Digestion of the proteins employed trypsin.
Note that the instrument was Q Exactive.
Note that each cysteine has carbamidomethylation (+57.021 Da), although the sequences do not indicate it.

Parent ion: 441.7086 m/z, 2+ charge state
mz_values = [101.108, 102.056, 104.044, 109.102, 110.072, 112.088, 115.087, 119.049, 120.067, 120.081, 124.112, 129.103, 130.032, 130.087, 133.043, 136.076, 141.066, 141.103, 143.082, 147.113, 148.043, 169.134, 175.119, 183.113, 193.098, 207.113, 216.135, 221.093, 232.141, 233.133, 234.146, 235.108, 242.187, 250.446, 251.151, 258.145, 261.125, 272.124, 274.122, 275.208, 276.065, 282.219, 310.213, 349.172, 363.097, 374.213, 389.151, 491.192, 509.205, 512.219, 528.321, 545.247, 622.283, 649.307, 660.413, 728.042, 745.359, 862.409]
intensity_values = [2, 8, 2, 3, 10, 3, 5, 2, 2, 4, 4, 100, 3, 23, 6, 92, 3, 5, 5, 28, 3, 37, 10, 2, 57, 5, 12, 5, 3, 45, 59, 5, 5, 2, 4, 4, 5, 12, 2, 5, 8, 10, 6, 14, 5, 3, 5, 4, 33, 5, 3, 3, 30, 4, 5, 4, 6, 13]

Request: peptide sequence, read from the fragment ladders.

For precursor m/z 441.7086 and charge 2+: neutral mass 881.403 Da.

y ladder from the C-terminus, baseline water + proton = 19.018:
y1 147.113: +128.095 = K
y2 234.146: +87.033 = S
y3 349.172: +115.026 = D
y4 509.205: +160.033 = C(+57.02)
y5 622.283: +113.078 = L/I
Last y ion to MH+: 260.13 = tentatively L/I + M(+15.99), or P + Y, order unknown

b fragments, read from the N-terminus, starting with one proton (1.007):
b2 261.125: +260.118 = tentatively L/I + M(+15.99), or P + Y, order unknown
b3 374.213: +113.088 = L/I

Together the steps give <gap 260.118>LCDSK, with each open stretch written as its mass. Any L could be I.

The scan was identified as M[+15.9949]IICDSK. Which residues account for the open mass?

M[+15.9949]I weighs 260.119, for the gap of 260.118.
Total: 881.399 Da calculated, 881.403 Da from the precursor.

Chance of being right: 99%
Fragment ions:
- 129.10: y1-H2O
- 234.15: y2
- 233.13: a2
- 509.21: y4
- 622.28: y5
- 147.11: y1
- 130.09: y1-NH3
- 349.17: y3
- 216.14: y2-H2O
- 310.21: b3-CH4SO
- 133.04: imm C(cam)
- 389.15: internal-ICD
- 363.10: internal-CDS
- 261.13: b2
- 491.19: y4-H2O
- 374.21: b3
- 101.11: imm K